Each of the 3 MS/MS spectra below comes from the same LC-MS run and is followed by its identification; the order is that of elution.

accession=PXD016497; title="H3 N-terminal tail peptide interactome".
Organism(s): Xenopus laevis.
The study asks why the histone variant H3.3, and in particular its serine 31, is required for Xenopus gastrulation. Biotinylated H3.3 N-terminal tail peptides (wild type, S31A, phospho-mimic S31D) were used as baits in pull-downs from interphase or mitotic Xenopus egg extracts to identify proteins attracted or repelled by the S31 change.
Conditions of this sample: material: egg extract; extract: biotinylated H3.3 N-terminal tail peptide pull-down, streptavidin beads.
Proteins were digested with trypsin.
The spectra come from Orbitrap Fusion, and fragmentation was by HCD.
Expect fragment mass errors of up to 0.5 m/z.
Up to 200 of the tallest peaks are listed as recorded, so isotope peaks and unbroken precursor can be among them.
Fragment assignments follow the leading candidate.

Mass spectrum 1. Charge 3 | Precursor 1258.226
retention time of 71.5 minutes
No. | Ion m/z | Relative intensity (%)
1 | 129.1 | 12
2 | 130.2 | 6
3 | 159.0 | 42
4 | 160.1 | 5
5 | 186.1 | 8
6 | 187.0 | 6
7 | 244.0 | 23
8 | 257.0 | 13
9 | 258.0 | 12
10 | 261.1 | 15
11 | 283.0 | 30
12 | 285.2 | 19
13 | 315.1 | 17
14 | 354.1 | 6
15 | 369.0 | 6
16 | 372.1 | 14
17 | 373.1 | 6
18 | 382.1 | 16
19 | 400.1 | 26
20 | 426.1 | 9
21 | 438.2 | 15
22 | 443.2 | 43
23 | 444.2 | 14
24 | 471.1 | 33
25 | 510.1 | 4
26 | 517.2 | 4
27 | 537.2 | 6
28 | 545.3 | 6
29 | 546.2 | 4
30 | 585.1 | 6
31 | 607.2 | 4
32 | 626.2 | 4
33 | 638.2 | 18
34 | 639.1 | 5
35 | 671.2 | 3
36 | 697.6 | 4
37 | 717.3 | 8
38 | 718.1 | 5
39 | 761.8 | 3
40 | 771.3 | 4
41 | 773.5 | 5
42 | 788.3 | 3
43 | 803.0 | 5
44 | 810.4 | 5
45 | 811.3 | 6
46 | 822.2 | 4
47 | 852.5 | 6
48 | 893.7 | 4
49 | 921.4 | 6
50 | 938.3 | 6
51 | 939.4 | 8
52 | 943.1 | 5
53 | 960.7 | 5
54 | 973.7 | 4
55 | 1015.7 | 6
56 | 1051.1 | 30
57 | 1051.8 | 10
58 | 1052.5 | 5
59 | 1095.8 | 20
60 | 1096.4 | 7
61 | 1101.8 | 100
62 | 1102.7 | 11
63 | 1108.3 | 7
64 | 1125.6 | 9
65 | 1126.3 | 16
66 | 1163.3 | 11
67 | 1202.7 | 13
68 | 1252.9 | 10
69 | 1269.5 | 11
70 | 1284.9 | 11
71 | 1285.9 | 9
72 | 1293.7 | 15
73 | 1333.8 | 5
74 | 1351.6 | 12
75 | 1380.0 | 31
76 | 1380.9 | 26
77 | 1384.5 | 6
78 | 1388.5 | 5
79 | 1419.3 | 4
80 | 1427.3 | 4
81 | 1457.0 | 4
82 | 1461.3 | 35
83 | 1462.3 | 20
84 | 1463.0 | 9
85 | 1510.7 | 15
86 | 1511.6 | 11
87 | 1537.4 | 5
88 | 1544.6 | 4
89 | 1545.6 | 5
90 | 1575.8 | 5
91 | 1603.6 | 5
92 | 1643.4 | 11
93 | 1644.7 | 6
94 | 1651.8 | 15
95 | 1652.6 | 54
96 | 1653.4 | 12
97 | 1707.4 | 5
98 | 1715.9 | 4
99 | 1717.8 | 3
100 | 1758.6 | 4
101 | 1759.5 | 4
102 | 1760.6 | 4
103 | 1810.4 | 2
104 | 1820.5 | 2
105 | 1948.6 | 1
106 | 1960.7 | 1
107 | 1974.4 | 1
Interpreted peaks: 438.2: y3+ +YQK | 537.2: y4+ +V | 638.2: y5+ +T | 810.4: y7+ +GD | 938.3: y8+ +Q | 1269.5: y11+ +ESD | 1384.5: y12+ +D | 1758.6: y15+ +PNY | 1051.1: y18++ +ARD | 1108.3: y19++ +D | 1293.7: y22++ +QEL | 1380.0: y24++ +GD | 1461.3: y25++ +Y | 1651.8: y29++ | 1101.8: y29+++ | 1715.9: y31++ +GA | 400.1: b4+ | 471.1: b5+ +A | 852.5: b9+ | 1252.9: b23++ | 257.0: y2-H2O+ | 921.4: y8-NH3+ | 382.1: b4-H2O+ | 607.2: b7-H2O+ | 315.1: a3+ | 372.1: a4+ | 443.2: a5+ | 129.1: a2+ or y1-H2O+ | 1284.9: y22-H2O++ or y22-NH3++ | 1510.7: b28++ or y26++ | 159.0: immonium W | 639.1: y5+ M+1 | 1759.5: y15+ M+1
Suggested sequence: GVWGAPGQVYGDQELDARDPNYDESDQGDTVYQK, probability 98%

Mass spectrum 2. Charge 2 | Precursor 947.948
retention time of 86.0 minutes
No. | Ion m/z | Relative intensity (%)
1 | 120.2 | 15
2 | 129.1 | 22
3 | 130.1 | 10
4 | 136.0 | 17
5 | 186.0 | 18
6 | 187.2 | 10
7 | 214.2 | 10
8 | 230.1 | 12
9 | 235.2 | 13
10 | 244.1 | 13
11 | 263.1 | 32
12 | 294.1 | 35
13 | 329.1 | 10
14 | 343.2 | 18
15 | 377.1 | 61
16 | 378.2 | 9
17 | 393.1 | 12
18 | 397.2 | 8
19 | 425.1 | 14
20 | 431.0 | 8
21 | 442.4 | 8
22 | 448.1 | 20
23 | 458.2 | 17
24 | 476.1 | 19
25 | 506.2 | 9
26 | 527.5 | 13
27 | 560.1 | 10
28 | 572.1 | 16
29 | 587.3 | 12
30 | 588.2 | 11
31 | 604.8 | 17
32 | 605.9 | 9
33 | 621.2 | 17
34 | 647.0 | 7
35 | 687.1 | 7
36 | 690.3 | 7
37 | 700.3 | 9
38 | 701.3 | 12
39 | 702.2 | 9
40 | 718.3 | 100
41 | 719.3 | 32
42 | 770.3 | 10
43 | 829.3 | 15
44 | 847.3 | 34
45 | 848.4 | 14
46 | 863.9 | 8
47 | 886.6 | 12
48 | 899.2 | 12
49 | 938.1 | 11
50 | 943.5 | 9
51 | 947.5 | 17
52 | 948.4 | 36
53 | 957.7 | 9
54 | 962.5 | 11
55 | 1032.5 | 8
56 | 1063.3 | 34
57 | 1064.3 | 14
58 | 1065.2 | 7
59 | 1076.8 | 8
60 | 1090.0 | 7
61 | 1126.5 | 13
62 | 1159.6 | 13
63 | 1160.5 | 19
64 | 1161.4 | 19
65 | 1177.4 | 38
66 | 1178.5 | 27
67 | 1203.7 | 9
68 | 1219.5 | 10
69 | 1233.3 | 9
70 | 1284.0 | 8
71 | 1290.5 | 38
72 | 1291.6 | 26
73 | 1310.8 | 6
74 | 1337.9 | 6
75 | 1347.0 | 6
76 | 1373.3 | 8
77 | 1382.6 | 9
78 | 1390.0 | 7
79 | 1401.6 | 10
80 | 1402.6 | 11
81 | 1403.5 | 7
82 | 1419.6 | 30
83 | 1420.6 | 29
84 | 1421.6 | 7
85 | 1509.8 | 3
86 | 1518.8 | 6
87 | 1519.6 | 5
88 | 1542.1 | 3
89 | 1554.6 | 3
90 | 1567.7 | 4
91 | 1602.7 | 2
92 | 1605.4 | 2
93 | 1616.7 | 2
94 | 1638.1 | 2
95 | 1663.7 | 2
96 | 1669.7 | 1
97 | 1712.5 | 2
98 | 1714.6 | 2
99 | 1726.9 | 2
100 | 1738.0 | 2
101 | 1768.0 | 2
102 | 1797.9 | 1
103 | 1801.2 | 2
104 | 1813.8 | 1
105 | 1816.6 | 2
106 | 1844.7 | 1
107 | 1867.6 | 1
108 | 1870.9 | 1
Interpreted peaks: 294.1: y2+ +FK | 393.1: y3+ +V | 621.2: y5+ +PM | 847.3: y7+ +EP | 962.5: y8+ +D | 1063.3: y9+ +T | 1177.4: y10+ +N | 1290.5: y11+ +L | 1419.6: y12+ +E | 1518.8: y13+ +V | 263.1: b2+ +FD | 377.1: b3+ +N | 476.1: b4+ +V | 129.1: y1-H2O+ | 506.2: y4-H2O+ | 829.3: y7-H2O+ | 1401.6: y12-H2O+ | 1402.6: y12-NH3+ | 458.2: b4-H2O+ | 587.3: b5-H2O+ | 235.2: a2+ | 448.1: a4+ | 690.3: a6+ | 700.3: b6-H2O+ or y6-H2O+ | 701.3: y6-NH3+ or b6-NH3+ | 718.3: y6+ or b6+ | 1160.5: y10-NH3+ or b10-NH3+ | 378.2: b3+ M+1 | 848.4: y7+ M+1 | 1064.3: y9+ M+1 | 1178.5: y10+ M+1 | 1291.6: y11+ M+1 | 1403.5: y12-NH3+ M+1 | 1420.6: y12+ M+1 | 1519.6: y13+ M+1
Suggested sequence: FDNVELNTDEPPMVFK, probability 99%

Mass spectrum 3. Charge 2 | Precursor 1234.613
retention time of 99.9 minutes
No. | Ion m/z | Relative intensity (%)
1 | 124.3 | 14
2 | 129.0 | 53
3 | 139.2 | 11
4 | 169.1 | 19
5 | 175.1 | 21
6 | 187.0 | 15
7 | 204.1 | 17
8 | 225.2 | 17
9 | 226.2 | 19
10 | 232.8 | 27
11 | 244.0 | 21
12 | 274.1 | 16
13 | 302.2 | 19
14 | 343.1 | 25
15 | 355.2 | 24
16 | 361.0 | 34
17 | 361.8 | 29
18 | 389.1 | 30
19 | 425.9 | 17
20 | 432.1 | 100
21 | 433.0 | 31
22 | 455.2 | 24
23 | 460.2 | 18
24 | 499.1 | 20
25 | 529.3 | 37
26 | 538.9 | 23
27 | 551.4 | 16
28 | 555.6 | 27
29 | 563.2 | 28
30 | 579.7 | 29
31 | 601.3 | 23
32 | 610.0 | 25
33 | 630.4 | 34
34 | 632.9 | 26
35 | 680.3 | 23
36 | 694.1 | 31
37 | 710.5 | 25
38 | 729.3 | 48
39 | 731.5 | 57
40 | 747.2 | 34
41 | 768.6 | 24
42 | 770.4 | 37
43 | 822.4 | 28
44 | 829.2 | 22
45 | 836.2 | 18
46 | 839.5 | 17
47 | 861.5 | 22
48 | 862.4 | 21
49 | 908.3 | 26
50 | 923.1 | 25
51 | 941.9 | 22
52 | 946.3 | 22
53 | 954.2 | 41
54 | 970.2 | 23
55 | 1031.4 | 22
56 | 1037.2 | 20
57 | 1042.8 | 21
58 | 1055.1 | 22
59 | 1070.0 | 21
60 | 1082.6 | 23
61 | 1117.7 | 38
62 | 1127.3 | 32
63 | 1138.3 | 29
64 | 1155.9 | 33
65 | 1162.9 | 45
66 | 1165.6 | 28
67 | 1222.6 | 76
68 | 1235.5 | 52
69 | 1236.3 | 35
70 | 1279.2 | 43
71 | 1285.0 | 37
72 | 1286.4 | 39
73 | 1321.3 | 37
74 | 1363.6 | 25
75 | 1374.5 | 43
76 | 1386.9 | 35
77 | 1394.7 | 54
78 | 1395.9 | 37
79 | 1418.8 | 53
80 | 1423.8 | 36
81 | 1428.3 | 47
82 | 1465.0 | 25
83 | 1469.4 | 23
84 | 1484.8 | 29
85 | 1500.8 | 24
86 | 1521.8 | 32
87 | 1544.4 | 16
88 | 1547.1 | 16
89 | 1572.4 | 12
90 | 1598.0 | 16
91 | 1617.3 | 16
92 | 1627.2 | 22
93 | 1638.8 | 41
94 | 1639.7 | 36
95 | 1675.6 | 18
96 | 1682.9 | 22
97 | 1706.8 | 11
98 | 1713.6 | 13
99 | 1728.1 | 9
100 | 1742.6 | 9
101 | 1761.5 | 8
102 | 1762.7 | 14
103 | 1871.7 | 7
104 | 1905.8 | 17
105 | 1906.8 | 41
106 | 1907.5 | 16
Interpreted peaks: 861.5: y9+ | 1031.4: y11+ +AV | 1363.6: y15+ | 1638.8: y18+ +SST | 1905.8: y21+ +PAV | 361.0: b4+ | 432.1: b5+ +A | 563.2: b6+ +M | 731.5: b8+ +PA | 129.0: y1-H2O+ | 343.1: b4-H2O+ | 433.0: b5+ M+1 | 1639.7: y18+ M+1
Suggested sequence: [Acetyl]-SSSGAMPAVSSTSSSAAVGILSATTAK, probability 90%